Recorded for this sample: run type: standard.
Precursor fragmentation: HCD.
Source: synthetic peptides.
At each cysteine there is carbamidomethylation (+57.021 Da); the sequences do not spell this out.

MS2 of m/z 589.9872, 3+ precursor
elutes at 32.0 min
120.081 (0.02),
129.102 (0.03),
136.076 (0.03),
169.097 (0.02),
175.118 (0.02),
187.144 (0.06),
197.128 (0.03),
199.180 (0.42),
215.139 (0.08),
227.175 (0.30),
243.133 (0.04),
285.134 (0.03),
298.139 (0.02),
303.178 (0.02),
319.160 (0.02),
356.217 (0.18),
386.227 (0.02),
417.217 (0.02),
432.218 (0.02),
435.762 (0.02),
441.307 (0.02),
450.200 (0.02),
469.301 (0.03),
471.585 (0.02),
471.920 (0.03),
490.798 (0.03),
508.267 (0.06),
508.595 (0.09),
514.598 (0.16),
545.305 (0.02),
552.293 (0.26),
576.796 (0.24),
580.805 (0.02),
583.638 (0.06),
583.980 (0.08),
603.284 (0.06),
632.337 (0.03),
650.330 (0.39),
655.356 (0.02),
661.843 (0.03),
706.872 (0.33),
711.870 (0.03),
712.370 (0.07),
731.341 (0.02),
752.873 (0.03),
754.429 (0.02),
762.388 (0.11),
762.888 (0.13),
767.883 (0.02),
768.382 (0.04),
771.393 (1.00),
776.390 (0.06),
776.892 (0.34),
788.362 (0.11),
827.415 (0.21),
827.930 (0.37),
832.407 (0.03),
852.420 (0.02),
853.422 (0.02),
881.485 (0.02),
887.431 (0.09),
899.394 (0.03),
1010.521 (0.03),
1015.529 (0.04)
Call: ILEIFHKVGQGENQR (prob. 99%)
Modified residues: none; Chemical formula: C78H126N24O23; Mass error: -1.7 ppm; Order not shown by the fragments: G11-E12
Peak assignments:
m/z 120.081: immonium F
m/z 175.118: y1
m/z 199.180: a2
m/z 215.139: internal LE-CO
m/z 227.175: b2
m/z 243.133: internal LE
m/z 285.134: internal FH
m/z 303.178: y2
m/z 356.217: b3
m/z 417.217: y3
m/z 441.307: a4
m/z 469.301: b4
m/z 471.585: y12^3
m/z 471.920: y12^3 isotope
m/z 490.798: b8^2
m/z 508.267: y9^2
m/z 514.598: y13^3
m/z 552.293: y14^3
m/z 576.796: y10^2
m/z 583.980: prec-H2O^3
m/z 603.284: y5
m/z 650.330: y11^2
m/z 706.872: y12^2
m/z 731.341: y6
m/z 762.388: y13-H2O^2
m/z 762.888: y13-H2O^2 isotope
m/z 771.393: y13^2
m/z 788.362: y7
m/z 827.930: y14^2
m/z 887.431: y8
m/z 1015.529: y9